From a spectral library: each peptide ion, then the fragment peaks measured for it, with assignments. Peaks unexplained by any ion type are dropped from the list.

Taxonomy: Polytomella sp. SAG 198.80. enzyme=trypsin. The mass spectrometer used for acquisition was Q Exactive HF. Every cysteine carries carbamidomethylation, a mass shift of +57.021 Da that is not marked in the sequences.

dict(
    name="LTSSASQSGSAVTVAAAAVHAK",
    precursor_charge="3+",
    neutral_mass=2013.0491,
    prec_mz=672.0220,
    mass=[110.071, 129.102, 187.144, 201.123, 215.139, 216.097, 284.159, 355.208, 454.278, 460.245, 525.316, 596.353, 667.388, 738.425, 837.492, 888.414, 938.541, 1339.728],
    h=[8, 4, 5, 3, 5, 3, 3, 23, 12, 3, 14, 34, 47, 95, 43, 11, 100, 38],
    assignment=["Imm-H", "y1-H2O+", "a2+", "y2-NH3+", "b2+", "int(GSA)", "b3-H2O+", "y3+", "y4+", "b5+", "y5+", "y6+", "y7+", "y8+", "y9+", "b10-H2O+", "y10+", "y15+"]
)
Certainty: 99%

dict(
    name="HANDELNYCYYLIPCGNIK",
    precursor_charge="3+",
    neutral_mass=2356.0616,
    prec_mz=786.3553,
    mass=[129.102, 136.075, 147.112, 230.095, 249.158, 258.088, 260.195, 277.153, 299.138, 315.111, 324.098, 327.133, 332.098, 340.651, 344.674, 397.673, 429.152, 431.259, 438.171, 479.205, 487.160, 539.219, 542.237, 567.212, 574.265, 591.288, 652.299, 662.281, 671.319, 680.296, 688.340, 794.337, 801.425, 914.509, 939.382, 957.397, 1077.575, 1100.399, 1117.431, 1280.495, 1443.558],
    h=[2, 11, 1, 1, 1, 5, 1, 1, 1, 1, 2, 2, 1, 1, 4, 1, 9, 5, 3, 6, 2, 1, 10, 12, 1, 8, 3, 2, 5, 17, 100, 40, 27, 15, 5, 25, 17, 6, 39, 46, 26],
    assignment=["y1-H2O+", "Imm-Y", "y1+", "int(PC-CO)", "int(YL-CO)", "int(PC)", "y2+", "int(YL)", "int(YY-CO)", "int(PCG)", "int(YC)", "int(YY)", "int(CGN)", "b6++", "y6++", "b7++", "int(PCGN)", "y4+", "b4+", "b8++", "int(YCY)", "a5+", "int(PCGNI)", "b5+", "y5-NH3+", "y5+", "a6+", "b6-H2O+", "y6-NH3+", "b6+", "y6+", "b7+", "y7+", "y8+", "b8-H2O+", "b8+", "y9+", "b9-NH3+", "b9+", "b10+", "b11+"]
)
Certainty: 99%

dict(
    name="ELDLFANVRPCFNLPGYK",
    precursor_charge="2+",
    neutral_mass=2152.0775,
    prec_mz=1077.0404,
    mass=[310.176, 318.144, 340.150, 358.160, 367.196, 464.249, 471.245, 519.198, 577.334, 600.298, 689.344, 898.464, 1058.551, 1068.032, 1095.527, 1535.757, 1576.742, 1661.847, 1682.831, 1689.835],
    h=[2, 1, 2, 3, 2, 25, 1, 1, 2, 1, 1, 5, 10, 5, 7, 15, 22, 100, 22, 46],
    assignment=["y2+", "int(PGY)", "b3-H2O+", "b3+", "y3+", "y4+", "b4+", "int(PCFN)", "y5+", "b5-H2O+", "b6+", "y15++", "b9+", "precursor-H2O++", "y9+", "y13+", "b13+", "a14+", "y14+", "b14+"]
)
Certainty: 99%